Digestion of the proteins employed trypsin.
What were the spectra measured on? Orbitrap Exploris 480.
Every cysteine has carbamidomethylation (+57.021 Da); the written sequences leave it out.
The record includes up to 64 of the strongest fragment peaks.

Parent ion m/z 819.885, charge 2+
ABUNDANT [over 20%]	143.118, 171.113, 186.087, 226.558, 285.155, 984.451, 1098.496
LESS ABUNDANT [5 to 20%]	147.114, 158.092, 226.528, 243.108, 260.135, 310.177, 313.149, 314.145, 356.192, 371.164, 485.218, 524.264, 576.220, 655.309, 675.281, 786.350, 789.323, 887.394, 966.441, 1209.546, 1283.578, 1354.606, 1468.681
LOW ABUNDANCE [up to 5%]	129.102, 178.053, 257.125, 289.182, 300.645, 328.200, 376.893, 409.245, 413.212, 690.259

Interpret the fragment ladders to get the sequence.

The 2+ precursor at m/z 819.885 corresponds to a neutral mass of 1637.755 Da.

y series, read from the C-terminus, beginning at water plus a proton (19.018):
y1 147.114: +128.096 = K
y2 310.177: +163.063 = Y
y3 409.245: +99.068 = V
y4 524.264: +115.019 = D
y6 786.350: +262.086 = a gap that fits D + F, or M + M (order open)
y7 887.394: +101.044 = T
y9 1098.496: +211.102 = a gap that fits N + P (order open)
y11 1283.578: +185.082 = a gap that fits A + N, or G + Q (order open)
y12 1354.606: +71.028 = A
MH+ - last y ion: 284.16 = a gap that fits Q + R (order open)

Start at 1.007 (a proton) and follow the b series from the N-terminus:
b2 171.113: +170.106 = a gap that fits A + V, or G + L/I (order open)
b3 285.155: +114.042 = N
b4 356.192: +71.037 = A
b5 413.212: +57.020 = G
b7 655.309: +242.097 = a gap that fits N + Q (order open)
b? 984.451: +329.142 = a gap (residues unknown)

Across the two ladders, b 413.212 to the complement of y 1098.496: 128.06 = Q
Across the two ladders, b 655.309 to the complement of y 1098.496: 114.04 = N
Across the two ladders, b 655.309 to the complement of y 887.394: 97.07 = P
Across the two ladders, b 984.451 to the complement of y 786.350: 131.03 = M
Across the two ladders, b 984.451 to the complement of y 524.264: 131.05 = M

Partial sequence: {170.106}NAGQNPTMMDVYK.

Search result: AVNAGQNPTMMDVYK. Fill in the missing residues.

The gap of 170.106 is AV, calculated 170.106.
Its calculated mass is 1637.754 Da, and the precursor gives 1637.755.

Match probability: 99%
Assignments: 147.114: y1, 310.177: y2, 409.245: y3, 524.264: y4, 786.350: y6, 887.394: y7, 1098.496: y9, 1283.578: y11, 1354.606: y12, 1468.681: y13, 171.113: b2, 285.155: b3, 356.192: b4, 413.212: b5, 655.309: b7, 984.451: b10, 129.102: y1-H2O, 1209.546: y10-NH3, 966.441: b10-H2O, 143.118: a2, 328.200: a4, 158.092: internal NA-CO, 186.087: internal NA, 243.108: internal QN, 257.125: internal AGQ, 313.149: internal NPT, 371.164: internal NAGQ, 675.281: internal PTMMDV